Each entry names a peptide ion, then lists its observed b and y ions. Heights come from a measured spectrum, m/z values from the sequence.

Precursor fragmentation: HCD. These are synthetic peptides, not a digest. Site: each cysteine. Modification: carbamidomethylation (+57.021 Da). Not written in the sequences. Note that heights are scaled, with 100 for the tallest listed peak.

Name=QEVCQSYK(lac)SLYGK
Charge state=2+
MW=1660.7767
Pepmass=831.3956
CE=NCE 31
idx|m/z|INTENSITY|label
1|147.113|34|y1
2|204.134|99|y2
3|258.108|97|b2
4|357.177|51|b3
5|367.198|100|y3
6|384.219|1|y6 2+
7|480.282|30|y4
8|509.266|1|y8 2+
9|517.208|1|b4
10|567.314|73|y5
11|591.758|1|b9 2+
12|645.266|2|b5
13|729.832|4|b11 2+
14|767.430|41|y6
15|930.493|30|y7
16|1017.525|77|y8
17|1145.584|21|y9
//

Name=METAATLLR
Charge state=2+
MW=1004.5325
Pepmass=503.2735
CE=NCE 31
idx|m/z|INTENSITY|label
1|175.119|39|y1
2|251.671|1|y4 2+
3|261.090|44|b2
4|288.203|37|y2
5|322.708|1|y6 2+
6|362.138|14|b3
7|373.232|3|y7 2+
8|401.287|7|y3
9|433.175|1|b4
10|502.335|27|y4
11|573.372|29|y5
12|605.260|1|b6
13|644.409|37|y6
14|718.344|1|b7
15|745.457|100|y7
16|874.499|29|y8
//

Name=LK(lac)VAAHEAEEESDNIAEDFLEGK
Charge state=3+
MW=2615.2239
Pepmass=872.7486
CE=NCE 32
idx|m/z|INTENSITY|label
1|147.113|34|y1
2|204.134|26|y2
3|314.207|37|b2
4|333.177|22|y3
5|411.229|13|b7 2+
6|413.276|12|b3
7|446.261|7|y4
8|511.264|15|y9 2+
9|511.269|15|b9 2+
10|575.791|26|b10 2+
11|593.329|10|y5
12|640.312|15|b11 2+
13|692.409|6|b6
14|708.356|31|y6
15|798.357|5|y14 2+
16|798.363|5|b14 2+
17|821.452|20|b7
18|837.399|50|y7
19|854.905|20|b15 2+
20|890.423|10|b16 2+
21|892.489|18|b8
22|908.436|100|y8
23|1012.458|1|b18 2+
24|1021.520|33|y9
25|1021.531|33|b9
26|1142.534|16|b20 2+
27|1150.574|54|b10
28|1279.616|3|b11
29|1337.622|10|y12
30|1366.649|4|b12
31|1481.675|3|b13
32|1595.707|25|y14
33|1595.718|25|b14
//

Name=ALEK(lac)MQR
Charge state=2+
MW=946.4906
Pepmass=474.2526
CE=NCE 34
idx|m/z|INTENSITY|label
1|175.119|20|y1
2|185.128|19|b2
3|303.178|14|y2
4|314.171|4|b3
5|317.671|2|y4 2+
6|382.192|1|y5 2+
7|387.197|3|b6 2+
8|434.218|32|y3
9|438.734|2|y6 2+
10|514.287|1|b4
11|634.334|51|y4
12|763.377|100|y5
13|876.461|6|y6
//

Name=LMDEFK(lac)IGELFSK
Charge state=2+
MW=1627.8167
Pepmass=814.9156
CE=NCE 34
idx|m/z|INTENSITY|label
1|147.113|27|y1
2|234.145|36|y2
3|245.132|20|b2
4|360.159|26|b3
5|381.213|32|y3
6|494.297|28|y4
7|623.340|12|y5
8|680.361|81|y6
9|793.445|66|y7
10|993.562|40|y8
11|1135.534|7|b9
12|1140.630|100|y9
13|1384.699|71|y11
//

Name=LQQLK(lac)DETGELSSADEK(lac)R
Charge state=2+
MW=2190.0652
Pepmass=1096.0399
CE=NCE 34
idx|m/z|INTENSITY|label
1|175.119|34|y1
2|242.150|96|b2
3|370.208|100|b3
4|375.235|37|y2
5|483.293|21|b4
6|504.278|43|y3
7|619.305|16|y4
8|683.409|9|b5
9|690.342|10|y5
10|777.374|34|y6
11|864.406|52|y7
12|977.490|49|y8
13|1106.532|10|y9
14|1163.554|59|y10
15|1264.602|43|y11
16|1393.644|19|y12
17|1508.671|46|y13
18|1708.787|16|y14
//

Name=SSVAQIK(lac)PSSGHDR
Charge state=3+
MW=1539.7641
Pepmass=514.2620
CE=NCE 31
idx|m/z|INTENSITY|label
1|175.071|17|b2
2|175.119|76|y1
3|274.140|20|b3
4|290.146|9|y2
5|329.649|5|y6 2+
6|345.177|9|b4
7|378.175|20|y7 2+
8|427.205|3|y3
9|442.248|3|b8 2+
10|473.235|9|b5
11|478.233|25|y8 2+
12|529.280|2|b10 2+
13|534.775|4|y9 2+
14|571.258|10|y5
15|586.320|4|b6
16|634.323|4|y11 2+
17|683.833|1|b13 2+
18|727.373|1|y13 2+
19|755.343|100|y7
20|955.459|14|y8
21|1068.543|6|y9
//

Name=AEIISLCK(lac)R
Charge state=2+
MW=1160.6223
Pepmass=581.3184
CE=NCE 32
idx|m/z|INTENSITY|label
1|175.119|20|y1
2|201.087|100|b2
3|314.171|59|b3
4|375.235|7|y2
5|427.255|2|b4
6|514.287|5|b5
7|535.266|1|y3
8|545.800|1|y8 2+
9|627.371|1|b6
10|648.350|9|y4
11|735.382|1|y5
12|987.518|1|b8
13|1090.593|1|y8
//

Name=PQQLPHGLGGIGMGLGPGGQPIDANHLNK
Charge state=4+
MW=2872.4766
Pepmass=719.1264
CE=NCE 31
idx|m/z|INTENSITY|label
1|147.113|50|y1
2|209.119|4|y5 3+
3|226.119|42|b2
4|261.156|20|y2
5|271.140|6|y7 3+
6|313.174|1|y5 2+
7|354.177|41|b3
8|374.240|15|y3
9|379.701|16|b7 2+
10|436.243|16|b8 2+
11|454.237|6|y13 3+
12|464.754|6|b9 2+
13|467.261|9|b4
14|493.264|12|b10 2+
15|511.275|73|y9 2+
16|549.806|7|b11 2+
17|564.314|5|b5
18|578.317|47|b12 2+
19|625.342|13|y5
20|630.328|2|y19 3+
21|632.326|5|y12 2+
22|672.348|77|b14 2+
23|680.852|32|y13 2+
24|696.379|14|y6
25|709.363|28|y14 2+
26|728.890|31|b15 2+
27|757.401|8|b16 2+
28|758.394|12|b7
29|805.927|3|b17 2+
30|811.406|32|y7
31|871.478|7|b8
32|888.446|6|y18 2+
33|926.978|12|b20 2+
34|928.500|4|b9
35|1021.543|100|y9
36|1098.605|8|b11
37|1155.627|23|b12
38|1204.119|12|y25 2+
39|1206.623|1|y11
40|1260.661|5|y26 2+
41|1263.644|10|y12
42|1286.667|10|b13
43|1324.690|2|y27 2+
44|1343.689|22|b14
45|1417.718|6|y14
46|1456.773|13|b15
47|1513.794|4|b16
48|1587.824|2|y16
//

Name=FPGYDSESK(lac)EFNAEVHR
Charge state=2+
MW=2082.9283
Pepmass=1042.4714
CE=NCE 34
idx|m/z|INTENSITY|label
1|175.119|73|y1
2|245.128|28|b2
3|302.150|37|b3
4|312.178|42|y2
5|411.246|49|y3
6|465.213|5|b4
7|540.289|19|y4
8|580.240|25|b5
9|611.326|29|y5
10|709.339|6|y11 2+
11|725.369|44|y6
12|872.437|59|y7
13|920.411|7|y15 2+
14|968.937|28|y16 2+
15|1001.480|66|y8
16|1201.596|45|y9
17|1212.505|8|b10
18|1288.628|100|y10
19|1417.671|25|y11
20|1504.703|57|y12
21|1619.730|46|y13
22|1782.793|9|y14
23|1839.814|27|y15
//

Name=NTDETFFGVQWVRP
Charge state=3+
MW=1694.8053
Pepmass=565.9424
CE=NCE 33
idx|m/z|INTENSITY|label
1|116.071|12|y1
2|216.098|18|b2
3|272.172|37|y2
4|279.163|2|y4 2+
5|331.125|4|b3
6|371.240|35|y3
7|460.167|7|b4
8|557.319|83|y4
9|561.215|8|b5
10|685.378|100|y5
11|708.284|10|b6
12|784.446|8|y6
13|841.468|45|y7
14|912.373|7|b8
15|988.536|18|y8
//

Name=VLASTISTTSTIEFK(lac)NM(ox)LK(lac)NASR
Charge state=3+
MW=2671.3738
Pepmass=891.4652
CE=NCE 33
idx|m/z|INTENSITY|label
1|175.119|100|y1
2|213.160|9|b2
3|284.197|10|b3
4|371.229|17|b4
5|472.277|61|b5
6|672.393|42|b7
7|950.478|24|y15 2+
8|1304.694|22|b13
9|1451.763|19|b14
//

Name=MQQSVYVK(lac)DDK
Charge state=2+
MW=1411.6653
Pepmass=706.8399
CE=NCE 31
idx|m/z|INTENSITY|label
1|147.113|100|y1
2|260.106|89|b2
3|262.140|37|y2
4|377.167|33|y3
5|388.165|40|b3
6|420.211|23|y6 2+
7|475.197|24|b4
8|577.283|73|y4
9|577.290|73|y9 2+
10|676.351|35|y5
11|737.329|7|b6
12|839.415|61|y6
13|938.483|32|y7
14|1025.515|44|y8
15|1036.513|9|b8
16|1151.540|4|b9
17|1153.573|33|y9
//